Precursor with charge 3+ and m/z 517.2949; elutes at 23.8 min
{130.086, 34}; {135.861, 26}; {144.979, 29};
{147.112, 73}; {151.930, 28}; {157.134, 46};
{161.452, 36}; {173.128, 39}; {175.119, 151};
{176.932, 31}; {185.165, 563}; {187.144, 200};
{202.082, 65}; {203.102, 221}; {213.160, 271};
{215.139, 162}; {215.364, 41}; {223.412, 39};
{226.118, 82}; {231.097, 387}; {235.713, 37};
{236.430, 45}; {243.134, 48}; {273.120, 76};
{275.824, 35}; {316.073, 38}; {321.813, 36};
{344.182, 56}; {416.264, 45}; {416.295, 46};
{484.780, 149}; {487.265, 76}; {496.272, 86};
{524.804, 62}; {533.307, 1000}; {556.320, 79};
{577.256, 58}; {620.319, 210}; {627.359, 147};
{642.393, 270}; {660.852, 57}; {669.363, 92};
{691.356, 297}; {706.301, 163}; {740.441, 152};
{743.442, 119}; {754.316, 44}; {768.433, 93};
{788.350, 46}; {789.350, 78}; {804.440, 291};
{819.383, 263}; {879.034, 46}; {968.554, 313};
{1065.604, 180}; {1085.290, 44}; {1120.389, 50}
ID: LVASNPPQTPEIKR
Reliability: 0.99
Molecular formula: C68H116N20O21 | Mass error: +0.3 ppm | Cleavages seen: 7 of 13 | Source protein: VWFA domain-containing protein (Fjoh_2058, A5FI82) | Species: Flavobacterium johnsoniae | Order not fixed by the main ion series: L1-V2, A3-N5, P7-Q8, P10-E11, I12-K13
Fragment ions:
{130.086, 34} unknown; {135.861, 26} unknown; {144.979, 29} unknown;
{147.112, 73} unknown; {151.930, 28} unknown; {157.134, 46} unknown;
{161.452, 36} unknown; {173.128, 39} unknown; {175.119, 151} y1;
{176.932, 31} unknown; {185.165, 563} a2; {187.144, 200} unknown;
{202.082, 65} SN internal; {203.102, 221} unknown; {213.160, 271} b2;
{215.139, 162} EI-CO internal; {215.364, 41} unknown; {223.412, 39} unknown;
{226.118, 82} PQ internal; {231.097, 387} unknown; {235.713, 37} unknown;
{236.430, 45} unknown; {243.134, 48} EI internal; {273.120, 76} ASN internal;
{275.824, 35} unknown; {316.073, 38} unknown; {321.813, 36} unknown;
{344.182, 56} unknown; {416.264, 45} unknown; {416.295, 46} y3;
{484.780, 149} y8^2+; {487.265, 76} unknown; {496.272, 86} unknown;
{524.804, 62} unknown; {533.307, 1000} y9^2+; {556.320, 79} unknown;
{577.256, 58} unknown; {620.319, 210} unknown; {627.359, 147} unknown;
{642.393, 270} y5; {660.852, 57} y12-NH3^2+; {669.363, 92} y12^2+;
{691.356, 297} unknown; {706.301, 163} unknown; {740.441, 152} unknown;
{743.442, 119} y6; {754.316, 44} unknown; {768.433, 93} unknown;
{788.350, 46} unknown; {789.350, 78} unknown; {804.440, 291} unknown;
{819.383, 263} unknown; {879.034, 46} unknown; {968.554, 313} y8;
{1065.604, 180} y9; {1085.290, 44} unknown; {1120.389, 50} unknown

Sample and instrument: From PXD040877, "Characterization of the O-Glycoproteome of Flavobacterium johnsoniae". Organism of origin: Flavobacterium johnsoniae UW101. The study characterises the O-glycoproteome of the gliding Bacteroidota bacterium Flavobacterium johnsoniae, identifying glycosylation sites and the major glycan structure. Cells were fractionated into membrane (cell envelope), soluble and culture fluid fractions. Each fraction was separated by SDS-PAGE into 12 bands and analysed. Experimental condition: strain: UW101; extract: SDS-PAGE gel bands, trypsin digest. Peptides were produced with trypsin as the protease. Acquisition was done on Orbitrap Fusion Lumos.